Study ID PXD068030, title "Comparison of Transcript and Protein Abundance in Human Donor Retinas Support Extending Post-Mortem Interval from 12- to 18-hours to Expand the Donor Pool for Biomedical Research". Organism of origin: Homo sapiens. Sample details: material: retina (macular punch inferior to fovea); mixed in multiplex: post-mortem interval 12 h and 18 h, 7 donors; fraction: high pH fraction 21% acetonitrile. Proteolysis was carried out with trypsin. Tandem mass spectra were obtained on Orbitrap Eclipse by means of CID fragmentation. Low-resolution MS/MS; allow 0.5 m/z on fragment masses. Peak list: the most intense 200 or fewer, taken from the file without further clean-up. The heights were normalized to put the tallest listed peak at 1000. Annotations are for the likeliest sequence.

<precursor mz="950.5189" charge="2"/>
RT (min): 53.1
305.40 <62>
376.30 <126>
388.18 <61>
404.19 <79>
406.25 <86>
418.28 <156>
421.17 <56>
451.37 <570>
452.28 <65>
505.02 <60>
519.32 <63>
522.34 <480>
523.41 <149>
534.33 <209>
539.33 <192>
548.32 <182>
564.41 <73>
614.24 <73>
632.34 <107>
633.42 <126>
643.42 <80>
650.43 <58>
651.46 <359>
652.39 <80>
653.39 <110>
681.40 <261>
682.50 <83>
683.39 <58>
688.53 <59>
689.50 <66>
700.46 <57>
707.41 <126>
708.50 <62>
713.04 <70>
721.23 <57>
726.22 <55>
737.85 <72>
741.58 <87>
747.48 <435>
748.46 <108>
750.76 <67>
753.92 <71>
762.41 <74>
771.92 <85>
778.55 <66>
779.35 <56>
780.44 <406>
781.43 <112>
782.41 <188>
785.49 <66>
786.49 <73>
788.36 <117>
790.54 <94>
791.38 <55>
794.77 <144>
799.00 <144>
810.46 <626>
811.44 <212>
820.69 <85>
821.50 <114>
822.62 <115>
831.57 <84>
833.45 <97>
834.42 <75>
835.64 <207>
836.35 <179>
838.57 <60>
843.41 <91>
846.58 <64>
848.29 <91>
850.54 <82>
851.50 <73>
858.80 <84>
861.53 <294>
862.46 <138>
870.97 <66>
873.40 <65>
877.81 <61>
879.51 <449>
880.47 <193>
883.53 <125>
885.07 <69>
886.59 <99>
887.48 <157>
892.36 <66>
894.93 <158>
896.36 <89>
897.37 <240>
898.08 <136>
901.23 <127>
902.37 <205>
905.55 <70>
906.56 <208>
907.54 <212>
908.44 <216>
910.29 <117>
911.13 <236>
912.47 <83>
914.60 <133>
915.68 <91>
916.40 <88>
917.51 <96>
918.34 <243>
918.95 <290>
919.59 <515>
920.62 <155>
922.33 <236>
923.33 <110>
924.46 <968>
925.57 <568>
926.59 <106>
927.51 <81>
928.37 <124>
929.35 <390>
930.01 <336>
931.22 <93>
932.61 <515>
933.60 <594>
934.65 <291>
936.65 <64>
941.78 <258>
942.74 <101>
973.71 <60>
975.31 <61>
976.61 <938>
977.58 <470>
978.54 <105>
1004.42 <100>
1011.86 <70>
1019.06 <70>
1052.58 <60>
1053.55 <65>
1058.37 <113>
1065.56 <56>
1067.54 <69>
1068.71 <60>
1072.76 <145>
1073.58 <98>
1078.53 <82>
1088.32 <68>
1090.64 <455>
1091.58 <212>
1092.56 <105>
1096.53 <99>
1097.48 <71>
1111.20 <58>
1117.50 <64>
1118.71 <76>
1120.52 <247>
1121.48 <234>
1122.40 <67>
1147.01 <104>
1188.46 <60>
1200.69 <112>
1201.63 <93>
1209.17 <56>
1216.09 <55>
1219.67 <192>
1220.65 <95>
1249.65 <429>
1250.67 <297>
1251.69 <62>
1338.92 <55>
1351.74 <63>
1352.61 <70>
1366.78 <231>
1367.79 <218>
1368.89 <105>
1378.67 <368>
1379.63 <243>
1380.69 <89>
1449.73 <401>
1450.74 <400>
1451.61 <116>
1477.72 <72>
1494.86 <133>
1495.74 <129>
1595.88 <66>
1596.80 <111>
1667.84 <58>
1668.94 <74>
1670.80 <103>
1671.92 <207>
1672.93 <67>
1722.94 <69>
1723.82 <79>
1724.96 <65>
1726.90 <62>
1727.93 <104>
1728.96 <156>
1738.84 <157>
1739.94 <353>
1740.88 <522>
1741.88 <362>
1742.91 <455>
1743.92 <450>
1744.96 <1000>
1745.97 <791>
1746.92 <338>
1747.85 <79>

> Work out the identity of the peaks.
y1 +K(+304.21) 451.37
y2 +A 522.34
y3 +E 651.46
y4 +E 780.44
y5 +V 879.51
y6 +P 976.61
y7 +N 1090.64
y8 +E 1219.67
y9 +F 1366.78
y10 +Q 1494.86
b1 +(+304.21)-T 406.25
b2 +Q 534.33
b3 +F 681.40
b4 +E 810.46
b5 +N 924.46
b7 +PV 1120.52
b8 +E 1249.65
b9 +E 1378.67
b10 +A 1449.73
y3-H2O 633.42
y4-H2O 762.41
y5-H2O 861.53
y10-NH3 1477.72
b5-H2O 906.56
a3 653.39
a4 782.41
precursor-H2O 2+ 941.78
y1 13C 452.28
y2 13C 523.41
y3 13C 652.39
b3 13C 682.50
y4 13C 781.43
b4 13C 811.44
y5 13C 880.47
b5 13C 925.57
y6 13C 977.58
y7 13C 1091.58
y8 13C 1220.65
b8 13C 1250.67
y9 13C 1367.79
b9 13C 1379.63
b10 13C 1450.74
y10 13C 1495.74

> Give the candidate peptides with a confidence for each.
- (+304.21)-TQFENPVEEAK(+304.21) (99%)

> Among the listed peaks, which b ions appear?
b1, b2, b3, b4, b5, b7, b8, b9 and b10.

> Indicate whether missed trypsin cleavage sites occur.
The peptide contains none.